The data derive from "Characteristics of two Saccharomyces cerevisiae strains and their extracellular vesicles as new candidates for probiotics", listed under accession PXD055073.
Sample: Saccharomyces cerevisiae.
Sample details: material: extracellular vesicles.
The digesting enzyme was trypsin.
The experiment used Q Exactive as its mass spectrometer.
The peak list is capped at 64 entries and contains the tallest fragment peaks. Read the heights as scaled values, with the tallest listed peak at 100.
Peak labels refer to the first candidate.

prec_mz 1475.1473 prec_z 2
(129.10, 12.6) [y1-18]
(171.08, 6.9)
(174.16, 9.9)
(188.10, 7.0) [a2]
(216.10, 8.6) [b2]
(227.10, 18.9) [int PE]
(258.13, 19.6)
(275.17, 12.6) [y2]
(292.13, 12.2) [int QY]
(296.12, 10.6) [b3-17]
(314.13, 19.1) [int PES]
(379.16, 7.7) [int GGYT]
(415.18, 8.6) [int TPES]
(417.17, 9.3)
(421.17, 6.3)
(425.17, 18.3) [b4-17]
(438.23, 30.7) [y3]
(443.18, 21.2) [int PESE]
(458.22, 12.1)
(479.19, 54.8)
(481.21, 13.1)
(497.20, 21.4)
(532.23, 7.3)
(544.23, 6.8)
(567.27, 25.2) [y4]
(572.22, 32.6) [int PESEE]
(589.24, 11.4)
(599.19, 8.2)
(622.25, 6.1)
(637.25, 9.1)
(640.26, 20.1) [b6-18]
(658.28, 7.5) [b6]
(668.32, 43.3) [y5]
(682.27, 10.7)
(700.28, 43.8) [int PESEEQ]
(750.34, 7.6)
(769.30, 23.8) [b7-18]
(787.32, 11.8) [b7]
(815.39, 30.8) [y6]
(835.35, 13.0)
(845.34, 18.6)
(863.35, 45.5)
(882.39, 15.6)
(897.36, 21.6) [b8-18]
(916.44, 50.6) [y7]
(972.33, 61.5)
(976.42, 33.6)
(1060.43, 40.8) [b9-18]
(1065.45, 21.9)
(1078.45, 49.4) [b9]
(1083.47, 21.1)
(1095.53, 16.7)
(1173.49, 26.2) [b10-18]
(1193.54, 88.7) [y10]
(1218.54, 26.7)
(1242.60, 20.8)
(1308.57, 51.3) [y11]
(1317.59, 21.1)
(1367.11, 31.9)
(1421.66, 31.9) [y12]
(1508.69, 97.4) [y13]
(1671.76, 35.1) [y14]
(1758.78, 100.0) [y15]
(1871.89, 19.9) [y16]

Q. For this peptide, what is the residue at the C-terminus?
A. It is lysine (K).

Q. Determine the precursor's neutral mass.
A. 2948.280 Da, calculated as (m/z − 1.00728) × 2.

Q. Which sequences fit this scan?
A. {"NTPESEEQYISYSLDGGYTFTEYQK": 0.99}

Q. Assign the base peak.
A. You are looking at y15 at m/z 1758.78, which corresponds to the last 15 residues (SYSLDGGYTFTEYQK), charge 1+.

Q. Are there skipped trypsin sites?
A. There are none.